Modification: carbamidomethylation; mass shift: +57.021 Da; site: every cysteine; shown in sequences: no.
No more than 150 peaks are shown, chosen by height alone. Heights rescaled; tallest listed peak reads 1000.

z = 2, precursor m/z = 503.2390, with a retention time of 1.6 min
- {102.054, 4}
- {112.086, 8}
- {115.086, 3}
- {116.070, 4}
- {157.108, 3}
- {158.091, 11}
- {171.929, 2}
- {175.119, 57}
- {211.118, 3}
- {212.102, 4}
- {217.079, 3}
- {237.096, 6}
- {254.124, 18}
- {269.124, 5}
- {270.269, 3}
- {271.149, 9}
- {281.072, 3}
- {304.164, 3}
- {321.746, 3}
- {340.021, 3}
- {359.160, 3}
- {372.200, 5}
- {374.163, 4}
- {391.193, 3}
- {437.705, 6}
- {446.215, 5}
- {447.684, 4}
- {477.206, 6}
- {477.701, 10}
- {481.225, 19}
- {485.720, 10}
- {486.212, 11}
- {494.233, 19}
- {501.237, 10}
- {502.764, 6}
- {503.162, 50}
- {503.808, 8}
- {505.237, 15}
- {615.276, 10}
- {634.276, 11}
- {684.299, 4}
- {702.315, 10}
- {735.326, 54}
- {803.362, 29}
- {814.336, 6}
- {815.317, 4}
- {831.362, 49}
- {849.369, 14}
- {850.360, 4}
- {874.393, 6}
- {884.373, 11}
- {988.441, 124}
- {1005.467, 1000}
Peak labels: 1005.467 parent+ | 175.119 y1+ | 735.326 y6+ | 831.362 b7+ | 803.362 a7+ | 494.233 parent-H2O++ | 254.124 b2-NH3+ | 505.237 y4+ | 634.276 y5+ | 158.091 y1-NH3+ | 501.237 b4+ | 702.315 b6+ | 271.149 b2+ | 112.086 R-NH3 immonium | 874.393 y7-NH3+ | 437.705 y7-NH3++ | 814.336 b7-NH3+ | 446.215 y7++ | 372.200 b3+ | 102.054 E immonium | 684.299 b6-H2O+ | 374.163 y3-NH3+ | 359.160 y6-H2O++ | 391.193 y3+ | 304.164 y2+ | 157.108 y1-H2O+
Shortlist:
#1 NRTENSER, 99%
Modified residues: none
Molecular formula: C37H64N16O17
Calculated monoisotopic mass: 1004.4635 Da
Bonds covered: 7 of 7
Residues whose order the peaks leave open: none

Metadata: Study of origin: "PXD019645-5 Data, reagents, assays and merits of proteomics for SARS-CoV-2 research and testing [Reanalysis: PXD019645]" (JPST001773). Digestion of the proteins employed trypsin. The instrument used was Orbitrap Fusion Lumos.